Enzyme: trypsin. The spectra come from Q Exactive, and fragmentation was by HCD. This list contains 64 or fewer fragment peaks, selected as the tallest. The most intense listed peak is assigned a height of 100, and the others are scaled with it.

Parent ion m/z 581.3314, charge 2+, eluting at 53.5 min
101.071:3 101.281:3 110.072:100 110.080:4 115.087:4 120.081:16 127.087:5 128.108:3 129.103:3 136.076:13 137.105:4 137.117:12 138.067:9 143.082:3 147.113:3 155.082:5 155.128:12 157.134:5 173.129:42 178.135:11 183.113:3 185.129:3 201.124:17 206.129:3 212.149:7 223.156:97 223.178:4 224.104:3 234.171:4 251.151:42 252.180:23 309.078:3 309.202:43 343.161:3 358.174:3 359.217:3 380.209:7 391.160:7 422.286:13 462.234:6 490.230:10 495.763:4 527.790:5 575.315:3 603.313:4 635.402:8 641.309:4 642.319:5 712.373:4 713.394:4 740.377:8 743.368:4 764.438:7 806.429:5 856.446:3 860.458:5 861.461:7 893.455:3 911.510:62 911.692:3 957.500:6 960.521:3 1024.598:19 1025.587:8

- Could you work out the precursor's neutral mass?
  It comes to 1160.648 Da, via (m/z − 1.00728) × 2.

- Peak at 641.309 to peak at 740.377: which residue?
  The residue mass of valine (V) is 99.068, which matches the gap of 99.068.

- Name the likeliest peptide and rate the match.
  HIFENVIGPK(+8.01) (prob. 99%)

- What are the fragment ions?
  imm H 110.072
a2 223.156
y8 911.510
y3 309.202
b2 251.151
y2 252.180
y9 1024.598
imm F 120.081
y4 422.286
y1 155.128
y1-H2O 137.117
FENV internal 490.230
b6 740.377
y6 635.402
b3-H2O 380.209
y7 764.438
FEN internal 391.160
GP internal 155.082
GP-CO internal 127.087
b9-NH3++ 495.763
y2-H2O 234.171
b5 641.309
b8-NH3 893.455
ENV internal 343.161

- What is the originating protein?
  Multidrug resistance-associated protein 1 (ABCC1, P33527), residues 805 to 814.